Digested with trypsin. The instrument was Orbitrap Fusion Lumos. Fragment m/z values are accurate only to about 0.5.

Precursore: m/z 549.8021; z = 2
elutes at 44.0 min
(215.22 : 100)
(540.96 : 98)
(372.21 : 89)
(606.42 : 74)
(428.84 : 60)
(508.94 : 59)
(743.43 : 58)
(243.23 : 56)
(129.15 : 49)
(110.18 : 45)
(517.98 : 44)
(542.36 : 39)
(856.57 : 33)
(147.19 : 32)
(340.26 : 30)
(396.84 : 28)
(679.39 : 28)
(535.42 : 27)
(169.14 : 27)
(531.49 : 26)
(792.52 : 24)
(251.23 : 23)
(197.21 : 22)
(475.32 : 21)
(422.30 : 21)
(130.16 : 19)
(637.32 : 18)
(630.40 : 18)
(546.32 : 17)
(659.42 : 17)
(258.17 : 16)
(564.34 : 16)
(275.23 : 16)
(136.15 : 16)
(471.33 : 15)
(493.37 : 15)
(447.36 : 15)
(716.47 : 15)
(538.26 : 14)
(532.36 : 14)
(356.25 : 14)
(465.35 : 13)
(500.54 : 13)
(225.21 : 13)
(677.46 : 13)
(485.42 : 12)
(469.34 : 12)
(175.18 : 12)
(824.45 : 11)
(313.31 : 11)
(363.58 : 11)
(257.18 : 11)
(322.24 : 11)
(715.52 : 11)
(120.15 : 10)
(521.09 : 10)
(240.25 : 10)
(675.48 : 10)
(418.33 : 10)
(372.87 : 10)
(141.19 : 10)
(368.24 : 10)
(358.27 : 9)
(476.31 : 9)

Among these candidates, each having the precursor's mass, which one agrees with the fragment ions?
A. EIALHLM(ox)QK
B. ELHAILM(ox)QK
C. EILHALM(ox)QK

Answer: C
Matched ions (b and y): 12 for A, 12 for B and 17 for C.

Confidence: 0.99
Annotated peaks: 110.18: imm(H), 129.15: y1-H2O, 147.19: y1, 215.22: a2, 225.21: b2-H2O, 243.23: b2, 275.23: y2, 356.25: b3, 372.21: y6++, 422.30: y3, 428.84: y7++, 475.32: b4-H2O, 476.31: b4-H2O M+1, 485.42: y8++, 493.37: b4, 535.42: y4, 540.96: parent-H2O++, 546.32: b5-H2O, 564.34: b5, 606.42: y5, 659.42: b6-H2O, 677.46: b6, 743.43: y6, 824.45: b7, 856.57: y7